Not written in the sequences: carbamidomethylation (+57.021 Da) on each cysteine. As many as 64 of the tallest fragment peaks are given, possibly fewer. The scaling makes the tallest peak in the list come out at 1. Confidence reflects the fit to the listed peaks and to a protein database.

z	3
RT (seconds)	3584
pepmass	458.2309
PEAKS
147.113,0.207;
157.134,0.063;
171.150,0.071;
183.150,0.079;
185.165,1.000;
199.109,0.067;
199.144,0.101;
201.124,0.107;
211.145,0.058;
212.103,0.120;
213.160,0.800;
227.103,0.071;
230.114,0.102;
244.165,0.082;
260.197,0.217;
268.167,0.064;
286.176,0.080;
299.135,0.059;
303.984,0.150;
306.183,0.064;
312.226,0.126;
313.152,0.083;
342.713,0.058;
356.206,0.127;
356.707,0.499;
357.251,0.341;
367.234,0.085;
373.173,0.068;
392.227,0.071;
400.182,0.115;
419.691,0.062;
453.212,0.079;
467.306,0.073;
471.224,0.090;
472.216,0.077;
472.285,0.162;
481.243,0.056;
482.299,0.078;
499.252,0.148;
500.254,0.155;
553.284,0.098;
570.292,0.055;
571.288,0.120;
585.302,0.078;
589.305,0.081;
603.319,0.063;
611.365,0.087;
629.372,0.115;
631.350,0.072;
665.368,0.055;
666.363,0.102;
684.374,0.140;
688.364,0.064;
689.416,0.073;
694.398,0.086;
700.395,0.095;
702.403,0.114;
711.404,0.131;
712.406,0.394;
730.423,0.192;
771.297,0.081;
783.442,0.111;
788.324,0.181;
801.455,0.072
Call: KEDWNDIDPIK (confidence 0.99)
Modified residues: none | Chemical formula: C61H93N15O21 | Theoretical neutral mass: 1371.6670 Da | Error: +2.8 ppm | Backbone bonds with an ion: 7 of 10 | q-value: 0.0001 | Protein: Polypeptide N-acetylgalactosaminyltransferase (GALNT2, E1BB48) | Organism: Bos taurus | Precursor neutral mass: 1371.671 Da | Order not fixed by the main ion series: K1-D3, W4-N5
Fragment assignments:
y(1): 147.113
y(2): 260.197
y(3): 357.251
y(4): 472.285
y(6): 700.395
b(3): 373.173
b(6): 788.324
b(6)-NH3: 771.297

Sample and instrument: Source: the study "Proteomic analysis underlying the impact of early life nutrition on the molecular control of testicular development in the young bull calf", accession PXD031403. The sample derives from Bos taurus. Recorded for this sample: material: testes parenchyma. enzyme=trypsin. The peptide ions were fragmented by HCD; the mass spectrometer was Q Exactive.